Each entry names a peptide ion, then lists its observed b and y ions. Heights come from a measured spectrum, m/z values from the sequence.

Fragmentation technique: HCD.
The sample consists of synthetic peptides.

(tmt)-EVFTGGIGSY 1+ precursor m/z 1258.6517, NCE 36
182.081	2.00 [y_1]
269.113	1.00 [y_2]
359.213	100.00 [b_1]
458.281	74.02 [b_2]
605.350	50.00 [b_3]
706.397	21.00 [b_4]
763.419	24.00 [b_5]
820.440	52.00 [b_6]
933.524	7.00 [b_7]
990.546	6.00 [b_8]
1077.578	2.00 [b_9]

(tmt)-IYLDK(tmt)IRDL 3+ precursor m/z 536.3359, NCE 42
132.102	11.00 [y_1]
247.129	10.00 [y_2]
343.254	81.01 [b_1]
403.230	15.00 [y_3]
437.290	74.02 [y_5^2+]
494.803	10.00 [y_6^2+]
506.318	64.99 [b_2]
516.314	8.00 [y_4]
546.347	100.00 [b_5^2+]
551.345	7.00 [y_7^2+]
602.889	28.00 [b_6^2+]
619.402	18.99 [b_3]
632.877	35.01 [y_8^2+]
734.429	54.98 [b_4]
873.572	3.00 [y_5]
988.599	5.00 [y_6]
1101.683	4.00 [y_7]
1264.746	6.00 [y_8]

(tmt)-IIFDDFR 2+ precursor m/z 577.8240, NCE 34
175.119	9.00 [y_1]
322.187	100.00 [y_2]
343.254	14.00 [b_1]
437.214	9.00 [y_3]
456.338	9.00 [b_2]
603.407	3.00 [b_3]
699.310	2.00 [y_5]
718.434	14.00 [b_4]
812.394	6.00 [y_6]
833.461	62.01 [b_5]
980.529	2.00 [b_6]

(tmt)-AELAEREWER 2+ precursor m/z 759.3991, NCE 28
175.119	100.00 [y_1]
301.207	23.00 [b_1]
304.162	7.00 [y_2]
430.250	45.00 [b_2]
450.261	9.00 [b_6^2+]
490.241	38.99 [y_3]
514.782	5.00 [b_7^2+]
543.334	23.00 [b_3]
544.778	17.00 [y_8^2+]
607.822	8.00 [b_8^2+]
609.299	3.00 [y_9^2+]
614.371	26.00 [b_4]
619.283	22.00 [y_4]
672.343	41.99 [b_9^2+]
743.414	31.01 [b_5]
775.385	11.00 [y_5]
899.515	8.00 [b_6]
975.464	5.00 [y_7]
1028.557	20.00 [b_7]
1088.548	10.00 [y_8]
1214.637	3.00 [b_8]
1217.591	5.00 [y_9]
1343.679	62.01 [b_9]

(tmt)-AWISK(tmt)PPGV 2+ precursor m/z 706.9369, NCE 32
272.160	9.00 [y_3]
301.207	47.00 [b_1]
369.213	100.00 [y_4]
487.287	34.01 [b_2]
522.834	96.00 [b_5^2+]
556.837	1.00 [y_8^2+]
571.360	18.01 [b_6^2+]
600.371	29.00 [b_3]
619.887	3.00 [b_7^2+]
648.397	22.00 [b_8^2+]
687.403	16.00 [b_4]
726.471	14.00 [y_5]
813.503	26.00 [y_6]
926.587	15.00 [y_7]
1044.661	27.00 [b_5]
1112.667	17.00 [y_8]

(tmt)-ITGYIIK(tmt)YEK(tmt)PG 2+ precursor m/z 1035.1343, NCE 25
343.254	7.00 [b_1]
444.302	2.00 [b_2]
530.350	11.00 [y_3]
659.393	2.00 [y_4]
664.387	4.00 [b_4]
770.463	3.00 [b_9^2+]
777.471	6.00 [b_5]
813.487	2.00 [y_10^2+]
822.456	5.00 [y_5]
864.011	7.00 [y_11^2+]
890.555	6.00 [b_6]
949.092	100.00 [b_10^2+]
1179.714	4.00 [y_6]
1247.813	4.00 [b_7]
1292.798	3.00 [y_7]
1539.919	4.00 [b_9]
1727.014	2.00 [y_11]

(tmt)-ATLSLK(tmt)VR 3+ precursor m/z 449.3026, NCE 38
175.119	100.00 [y_1]
274.187	8.00 [y_2]
301.207	21.00 [b_1]
316.226	3.00 [y_3^2+]
372.768	4.00 [y_4^2+]
402.255	32.01 [b_2]
416.284	6.00 [y_5^2+]
472.826	7.00 [y_6^2+]
515.339	21.00 [b_3]
523.350	28.00 [y_7^2+]
536.860	75.00 [b_6^2+]
586.394	25.00 [b_7^2+]
602.371	25.00 [b_4]
631.445	2.00 [y_3]
715.455	5.00 [b_5]
744.529	2.00 [y_4]
831.561	5.00 [y_5]
944.645	2.00 [y_6]
1045.693	2.00 [y_7]

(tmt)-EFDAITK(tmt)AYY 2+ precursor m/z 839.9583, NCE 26
359.213	18.01 [b_1]
506.281	9.00 [b_2]
621.308	73.00 [b_3]
632.371	34.01 [b_7^2+]
667.890	68.02 [b_8^2+]
692.345	11.00 [b_4]
749.421	100.00 [b_9^2+]
773.440	11.00 [y_4]
805.429	22.00 [b_5]
874.487	25.00 [y_5]
906.477	8.00 [b_6]
987.571	10.00 [y_6]
1058.608	71.00 [y_7]
1173.635	10.00 [y_8]
1320.704	22.00 [y_9]

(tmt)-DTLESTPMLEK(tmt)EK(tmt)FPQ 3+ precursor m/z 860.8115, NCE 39
147.076	66.99 [y_1]
244.129	71.00 [y_2]
345.197	100.00 [b_1]
391.198	11.00 [y_3]
446.245	62.01 [b_2]
559.329	41.99 [b_3]
617.882	11.00 [y_6^2+]
682.403	13.00 [y_7^2+]
688.371	85.99 [b_4]
738.945	16.00 [y_8^2+]
748.456	22.00 [y_4]
775.404	43.99 [b_5]
852.468	21.00 [b_11^2+]
852.992	31.01 [y_10^2+]
876.451	46.00 [b_6]
877.498	32.01 [y_5]
916.989	24.00 [b_12^2+]
1095.618	13.00 [b_13^2+]
1104.544	18.99 [b_8]

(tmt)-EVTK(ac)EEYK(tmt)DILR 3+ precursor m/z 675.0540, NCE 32
175.119	72.02 [y_1]
288.203	7.00 [y_2]
359.213	27.00 [b_1]
365.221	4.00 [b_4^2+]
401.287	100.00 [y_3]
429.742	5.00 [b_5^2+]
437.290	3.00 [y_5^2+]
458.281	13.00 [b_2]
494.263	2.00 [b_6^2+]
516.314	5.00 [y_4]
518.821	33.01 [y_6^2+]
559.329	8.00 [b_3]
583.343	27.00 [y_7^2+]
647.864	4.00 [y_8^2+]
729.434	9.00 [b_4]
732.917	4.00 [y_9^2+]
754.424	9.00 [b_8^2+]
783.440	10.00 [y_10^2+]
811.938	83.98 [b_9^2+]
832.975	14.00 [y_11^2+]
858.477	9.00 [b_5]
868.480	16.00 [b_10^2+]
873.572	1.00 [y_5]
925.022	23.00 [b_11^2+]
987.520	8.00 [b_6]